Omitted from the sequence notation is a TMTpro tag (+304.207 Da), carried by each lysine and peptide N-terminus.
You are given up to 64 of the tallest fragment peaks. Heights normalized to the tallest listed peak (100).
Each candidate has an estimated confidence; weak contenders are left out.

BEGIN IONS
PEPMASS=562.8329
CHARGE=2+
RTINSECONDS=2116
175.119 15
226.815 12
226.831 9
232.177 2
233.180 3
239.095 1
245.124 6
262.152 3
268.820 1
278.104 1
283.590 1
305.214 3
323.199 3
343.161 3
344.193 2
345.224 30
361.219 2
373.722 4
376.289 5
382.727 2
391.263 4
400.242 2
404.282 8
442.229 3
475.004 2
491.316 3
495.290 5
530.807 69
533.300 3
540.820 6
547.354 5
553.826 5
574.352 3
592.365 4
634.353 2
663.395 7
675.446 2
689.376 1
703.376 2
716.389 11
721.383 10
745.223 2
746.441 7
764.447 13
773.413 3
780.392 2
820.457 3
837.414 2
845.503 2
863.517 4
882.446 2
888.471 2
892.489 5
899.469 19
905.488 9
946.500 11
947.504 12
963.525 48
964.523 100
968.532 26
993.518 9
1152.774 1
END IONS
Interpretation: VSTATVSR 99%
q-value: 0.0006
Observed mass: 1123.651 Da
Residues whose order the peaks leave open: none
Interpreted peaks: 175.12: y1, 245.12: y2-NH3, 262.15: y2, 305.21: whole tag, 344.19: y3-NH3, 361.22: y3, 376.29: a1, 404.28: b1, 491.32: b2, 533.30: y5, 553.83: p-H2O^2, 574.35: b3-H2O, 592.37: b3, 634.35: y6, 663.40: b4, 703.38: y7-H2O, 721.38: y7, 746.44: b5-H2O, 764.45: b5, 845.50: b6-H2O, 863.52: b6

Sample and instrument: enzyme=trypsin. Analysis was carried out on Orbitrap Fusion Lumos.